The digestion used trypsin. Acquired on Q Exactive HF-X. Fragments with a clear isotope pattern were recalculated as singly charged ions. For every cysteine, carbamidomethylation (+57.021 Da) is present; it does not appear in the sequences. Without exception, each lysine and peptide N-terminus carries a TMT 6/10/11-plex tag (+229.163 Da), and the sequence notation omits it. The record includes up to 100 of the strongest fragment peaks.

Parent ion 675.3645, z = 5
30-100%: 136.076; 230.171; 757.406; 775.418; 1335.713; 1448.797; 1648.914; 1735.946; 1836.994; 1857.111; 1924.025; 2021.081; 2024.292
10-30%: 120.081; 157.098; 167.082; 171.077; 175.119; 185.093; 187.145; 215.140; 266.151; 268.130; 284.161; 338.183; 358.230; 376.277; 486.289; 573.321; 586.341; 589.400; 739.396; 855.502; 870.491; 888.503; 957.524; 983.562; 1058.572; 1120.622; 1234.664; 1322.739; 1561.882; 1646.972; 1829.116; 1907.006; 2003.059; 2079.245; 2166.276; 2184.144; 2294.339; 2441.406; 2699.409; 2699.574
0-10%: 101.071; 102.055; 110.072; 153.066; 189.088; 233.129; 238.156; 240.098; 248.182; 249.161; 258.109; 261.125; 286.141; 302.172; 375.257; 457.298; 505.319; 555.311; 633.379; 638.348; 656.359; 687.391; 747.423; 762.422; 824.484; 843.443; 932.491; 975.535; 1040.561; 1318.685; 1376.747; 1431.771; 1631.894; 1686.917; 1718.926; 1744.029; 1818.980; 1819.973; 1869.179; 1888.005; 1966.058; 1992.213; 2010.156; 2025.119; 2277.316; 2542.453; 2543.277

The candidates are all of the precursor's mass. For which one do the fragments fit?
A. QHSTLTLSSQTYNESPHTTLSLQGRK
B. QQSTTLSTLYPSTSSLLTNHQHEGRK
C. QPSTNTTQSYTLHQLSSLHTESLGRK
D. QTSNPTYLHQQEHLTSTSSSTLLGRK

QQSTTLSTLYPSTSSLLTNHQHEGRK (B). Matched b and y fragment ions: 4 for A, 21 for B, 4 for C and 4 for D.

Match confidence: 0.99
Fragment matches:
mz,ion
2021.081,y16
757.406,b5-H2O
1335.713,y9
1448.797,y10
1924.025,y15
230.171,intact tag
136.076,immonium Y
1735.946,y13
775.418,b5
1836.994,y14
1648.914,y12
376.277,y1
284.161,TLS-H2O internal
1561.882,y11
1234.664,y8
1058.572,b8-H2O
185.093,PS internal
870.491,b6-H2O
573.321,b3
1120.622,y7
888.503,b6
187.145,TL-CO internal
486.289,b2
2184.144,y17
157.098,PS-CO internal
167.082,PS-H2O internal
268.130,PST-H2O internal
1907.006,b16-H2O
957.524,b7-H2O
589.400,y3
171.077,ST-H2O internal
358.230,b1
855.502,y5
2003.059,y16-H2O
983.562,y6
215.140,TL internal
555.311,b3-H2O
656.359,b4-H2O
189.088,ST internal
1318.685,y9-NH3
110.072,immonium H
1819.973,y14-NH3
975.535,b7
1431.771,b11-H2O
1718.926,y13-NH3
261.125,YP internal
102.055,immonium E
233.129,YP-CO internal
302.172,TLS internal
747.423,a5
1631.894,y12-NH3
1818.980,y14-H2O
286.141,PST internal
101.071,immonium Q